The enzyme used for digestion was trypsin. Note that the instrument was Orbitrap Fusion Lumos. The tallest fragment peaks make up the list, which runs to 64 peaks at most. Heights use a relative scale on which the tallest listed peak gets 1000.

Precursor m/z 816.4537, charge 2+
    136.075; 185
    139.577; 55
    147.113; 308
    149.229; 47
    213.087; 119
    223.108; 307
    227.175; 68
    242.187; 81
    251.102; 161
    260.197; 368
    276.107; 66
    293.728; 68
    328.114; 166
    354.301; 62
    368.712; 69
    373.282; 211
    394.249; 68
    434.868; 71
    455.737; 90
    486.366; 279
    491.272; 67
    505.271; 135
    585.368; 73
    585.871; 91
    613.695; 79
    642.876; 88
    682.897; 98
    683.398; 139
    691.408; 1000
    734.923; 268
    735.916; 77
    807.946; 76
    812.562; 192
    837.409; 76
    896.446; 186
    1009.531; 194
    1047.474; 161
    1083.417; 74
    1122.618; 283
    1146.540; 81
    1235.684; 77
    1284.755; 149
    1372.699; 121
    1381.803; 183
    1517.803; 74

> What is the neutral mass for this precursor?
It comes to 1630.893 Da, via (m/z − 1.00728) × 2.

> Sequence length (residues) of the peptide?
It contains 14 residues.

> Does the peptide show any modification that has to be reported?
Negative.

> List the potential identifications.
1) YSPDDNKNLVLLLK (confidence 99%)

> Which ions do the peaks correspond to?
{"y1": 147.113, "y2": 260.197, "y3": 373.282, "y4": 486.366, "y7": 812.562, "y10++": 585.368, "y11": 1284.755, "y11++": 642.876, "y12": 1381.803, "y12++": 691.408, "y13++": 734.923, "b2": 251.102, "b9": 1047.474, "b10": 1146.540, "b12": 1372.699, "y2-H2O": 242.187, "y12-NH3++": 682.897, "a2": 223.108, "parent-NH3++": 807.946, "internal PD": 213.087, "internal LL": 227.175, "internal PDD": 328.114, "Y immonium": 136.075, "y10++ isotope": 585.871, "y12-NH3++ isotope": 683.398}

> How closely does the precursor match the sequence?
-0.1 ppm, based on a calculated m/z of 816.4538.

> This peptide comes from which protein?
Chitinase ChiA (chiA, A5FB63), residues 185 to 198.

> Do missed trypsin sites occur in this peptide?
1 skipped, after K7.